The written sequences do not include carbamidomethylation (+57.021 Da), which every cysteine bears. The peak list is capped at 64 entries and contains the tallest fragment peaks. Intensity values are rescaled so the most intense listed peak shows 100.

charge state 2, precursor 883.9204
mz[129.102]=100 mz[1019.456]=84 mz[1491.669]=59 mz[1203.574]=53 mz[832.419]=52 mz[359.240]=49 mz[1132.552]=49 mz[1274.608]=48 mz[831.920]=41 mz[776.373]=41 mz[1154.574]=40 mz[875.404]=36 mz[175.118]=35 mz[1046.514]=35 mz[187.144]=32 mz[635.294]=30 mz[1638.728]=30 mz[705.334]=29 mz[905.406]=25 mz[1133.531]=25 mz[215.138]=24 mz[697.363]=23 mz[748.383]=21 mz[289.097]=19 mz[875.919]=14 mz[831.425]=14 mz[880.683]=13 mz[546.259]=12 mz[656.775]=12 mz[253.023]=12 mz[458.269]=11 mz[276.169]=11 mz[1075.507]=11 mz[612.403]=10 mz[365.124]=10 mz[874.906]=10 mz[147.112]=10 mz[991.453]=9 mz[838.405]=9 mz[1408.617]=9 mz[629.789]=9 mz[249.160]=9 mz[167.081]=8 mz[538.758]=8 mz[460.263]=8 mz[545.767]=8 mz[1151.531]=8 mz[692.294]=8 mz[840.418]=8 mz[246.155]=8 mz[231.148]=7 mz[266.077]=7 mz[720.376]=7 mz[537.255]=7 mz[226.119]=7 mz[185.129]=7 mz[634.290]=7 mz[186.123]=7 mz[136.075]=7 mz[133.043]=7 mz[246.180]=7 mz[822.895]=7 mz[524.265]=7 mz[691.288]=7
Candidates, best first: {"KFGCAAINEAACDLAR": 0.99}
Chemical formula: C73H119N23O24S2
Theoretical neutral mass: 1765.8240 Da
Precursor mass error: +1.3 ppm
Protein's organism: Nematostella vectensis
Observed mass: 1765.826 Da
Order not shown by the fragments: G3-C4, C12-D13
Peak assignments:
133.043 imm. C(cam)
175.118 y1
185.129 internal AI
246.155 y2
276.169 b2
289.097 internal GCA
359.240 y3
365.124 internal FGC
634.290 y5
635.294 b6
705.334 y6
748.383 b7
776.373 y7
874.906 p-18^2
875.404 p-17^2
905.406 y8
991.453 b9
1019.456 y9
1132.552 y10
1133.531 b11
1203.574 y11
1274.608 y12
1408.617 b13
1491.669 y14
1638.728 y15

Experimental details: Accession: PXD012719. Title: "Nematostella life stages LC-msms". This sample is of Nematostella vectensis origin. Digestion enzyme: trypsin. Acquisition: HCD on Q Exactive.